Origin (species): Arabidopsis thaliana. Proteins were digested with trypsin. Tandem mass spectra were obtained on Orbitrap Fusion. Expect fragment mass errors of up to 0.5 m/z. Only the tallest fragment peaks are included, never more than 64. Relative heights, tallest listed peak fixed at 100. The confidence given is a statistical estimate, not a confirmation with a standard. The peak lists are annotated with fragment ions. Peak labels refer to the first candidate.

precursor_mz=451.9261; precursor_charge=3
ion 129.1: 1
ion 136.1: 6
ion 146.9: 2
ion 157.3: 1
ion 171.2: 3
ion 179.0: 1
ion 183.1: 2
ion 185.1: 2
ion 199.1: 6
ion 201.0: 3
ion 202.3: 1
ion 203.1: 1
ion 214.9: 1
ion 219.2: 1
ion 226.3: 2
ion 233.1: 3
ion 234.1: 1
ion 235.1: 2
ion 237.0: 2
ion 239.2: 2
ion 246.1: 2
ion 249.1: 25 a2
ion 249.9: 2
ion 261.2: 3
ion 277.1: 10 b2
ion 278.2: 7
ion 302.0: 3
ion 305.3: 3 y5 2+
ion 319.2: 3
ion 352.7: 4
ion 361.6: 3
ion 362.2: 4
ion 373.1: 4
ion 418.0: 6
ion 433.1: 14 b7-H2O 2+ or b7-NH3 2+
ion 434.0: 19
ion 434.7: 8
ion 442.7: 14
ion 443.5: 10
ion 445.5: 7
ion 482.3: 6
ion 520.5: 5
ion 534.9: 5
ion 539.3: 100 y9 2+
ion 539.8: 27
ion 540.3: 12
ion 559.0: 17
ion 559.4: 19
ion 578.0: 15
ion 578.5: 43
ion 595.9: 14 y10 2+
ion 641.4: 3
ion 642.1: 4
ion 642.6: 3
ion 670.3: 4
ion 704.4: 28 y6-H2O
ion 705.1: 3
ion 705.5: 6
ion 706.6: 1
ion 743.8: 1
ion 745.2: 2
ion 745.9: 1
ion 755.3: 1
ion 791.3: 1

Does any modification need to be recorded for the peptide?
None.

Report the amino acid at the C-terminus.
The residue is arginine (R).

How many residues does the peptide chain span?
Residues: 11.

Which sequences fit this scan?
{"YLNQILHVPTR": 0.99}